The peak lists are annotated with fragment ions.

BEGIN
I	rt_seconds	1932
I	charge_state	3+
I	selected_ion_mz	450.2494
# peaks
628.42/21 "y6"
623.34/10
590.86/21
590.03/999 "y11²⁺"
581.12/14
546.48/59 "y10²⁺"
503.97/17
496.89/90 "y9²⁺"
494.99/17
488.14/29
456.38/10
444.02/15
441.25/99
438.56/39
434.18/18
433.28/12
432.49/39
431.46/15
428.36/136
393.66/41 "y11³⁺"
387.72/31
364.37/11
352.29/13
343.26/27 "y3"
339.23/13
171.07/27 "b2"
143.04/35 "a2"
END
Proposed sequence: GISVQHVGDLPAR
Certainty: 0.99
Competing matches: none
Formula: C58H97N19O18
Precursor mass error: +0.4 ppm
Matched intensity: 70%
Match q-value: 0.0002
Neutral mass: 1347.726 Da

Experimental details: Sample details: run type: fraction series; organism: Methanosaeta and Candidatus Velamenicoccus archaeovorus (enrichment culture); material: cells; medium: methanogenic medium with limonene as carbon source; extract: 10 000 S pellet (10kS cells); fraction: gel slice 01. The protease here was trypsin. MS instrument: LTQ Orbitrap Velos | fragmentation: CID. Fragment masses are of low resolution, good to about 0.5 m/z.